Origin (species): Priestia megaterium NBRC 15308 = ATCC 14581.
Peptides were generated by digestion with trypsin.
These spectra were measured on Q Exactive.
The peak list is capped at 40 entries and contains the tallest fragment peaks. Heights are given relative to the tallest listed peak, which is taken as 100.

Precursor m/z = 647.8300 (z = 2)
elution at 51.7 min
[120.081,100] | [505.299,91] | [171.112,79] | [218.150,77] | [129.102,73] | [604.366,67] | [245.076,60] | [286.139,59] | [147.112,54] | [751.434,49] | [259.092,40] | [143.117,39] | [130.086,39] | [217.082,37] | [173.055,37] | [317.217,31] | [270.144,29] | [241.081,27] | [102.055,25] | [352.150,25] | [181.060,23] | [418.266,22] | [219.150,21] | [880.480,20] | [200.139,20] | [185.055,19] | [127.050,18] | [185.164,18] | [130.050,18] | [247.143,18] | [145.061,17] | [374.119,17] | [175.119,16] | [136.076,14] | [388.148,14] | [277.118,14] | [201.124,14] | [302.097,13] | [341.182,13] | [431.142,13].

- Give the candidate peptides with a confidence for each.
  LGDEEFVSTVAK (confident, 99%)

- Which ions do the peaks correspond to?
  102.06 = imm E, 120.08 = imm F, 129.10 = y1-18, 130.09 = y1-17, 143.12 = a2, 145.06 = int GD-28, 147.11 = y1, 171.11 = b2, 173.06 = int GD, 200.14 = y2-18, 201.12 = y2-17, 217.08 = int DE-28, 218.15 = y2, 219.15 = int FV-28, 241.08 = int EE-18, 245.08 = int DE, 247.14 = int FV, 259.09 = int EE, 277.12 = int EF, 286.14 = b3, 302.10 = int GDE, 317.22 = y3, 374.12 = int DEE, 418.27 = y4, 431.14 = int GDEE, 505.30 = y5, 604.37 = y6, 751.43 = y7, 880.48 = y8

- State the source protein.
  DNA gyrase subunit A (gyrA, A0A0B6ALX9), residues 794 to 805.

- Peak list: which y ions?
  y1, y2, y3, y4, y5, y6, y7 and y8.

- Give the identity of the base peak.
  m/z 120.081, ion imm F, the immonium ion of phenylalanine.

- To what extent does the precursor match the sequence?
  From the calculated m/z, 647.8299, an error of +0.2 ppm follows.